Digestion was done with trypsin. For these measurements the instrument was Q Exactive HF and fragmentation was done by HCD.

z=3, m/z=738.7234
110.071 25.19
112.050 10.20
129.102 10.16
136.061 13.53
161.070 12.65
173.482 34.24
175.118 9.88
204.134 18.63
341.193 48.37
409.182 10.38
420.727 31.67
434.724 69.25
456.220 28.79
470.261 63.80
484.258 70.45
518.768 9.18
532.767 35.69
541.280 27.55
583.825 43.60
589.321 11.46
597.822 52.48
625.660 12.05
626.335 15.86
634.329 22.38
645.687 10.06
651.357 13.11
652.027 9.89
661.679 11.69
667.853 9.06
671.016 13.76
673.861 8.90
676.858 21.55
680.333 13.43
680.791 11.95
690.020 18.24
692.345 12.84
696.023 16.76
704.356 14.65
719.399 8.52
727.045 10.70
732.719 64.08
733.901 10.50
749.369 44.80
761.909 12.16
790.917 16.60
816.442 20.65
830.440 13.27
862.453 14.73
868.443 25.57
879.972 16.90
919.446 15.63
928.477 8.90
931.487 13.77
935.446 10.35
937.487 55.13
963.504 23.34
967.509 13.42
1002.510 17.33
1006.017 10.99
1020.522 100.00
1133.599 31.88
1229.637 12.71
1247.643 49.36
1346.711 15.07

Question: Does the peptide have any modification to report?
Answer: No, there is none to report.

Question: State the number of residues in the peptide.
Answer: 20 amino acid residues.

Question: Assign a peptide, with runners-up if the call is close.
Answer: FDRSKPHVNIGTIGHVDHGK
Est. probability: 99%
Lower-ranked matches: n/a

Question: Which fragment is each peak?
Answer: y2 = 204.13, y3 = 341.19, y4 = 456.22, y6 = 692.35, y7 = 749.37, y8 = 862.45, y9 = 963.50, y10 = 1020.52, y11 = 1133.60, y12 = 1247.64, y13 = 1346.71, y13++ = 673.86, y15++ = 790.92, y18+++ = 651.36, b5 = 634.33, b7 = 868.44, b7++ = 434.72, b8 = 967.51, b8++ = 484.26, b9++ = 541.28, b10++ = 597.82, b11++ = 626.34, b12++ = 676.86, b14++ = 761.91, b15++ = 830.44, b16++ = 879.97, b17++ = 937.49, b18++ = 1006.02, y1-H2O = 129.10, y10-H2O = 1002.51, y12-H2O = 1229.64, b9-NH3++ = 532.77, b12-H2O++ = 667.85, b17-H2O++ = 928.48, precursor-H2O+++ = 732.72, internal-GHVD = 409.18, immonium H = 110.07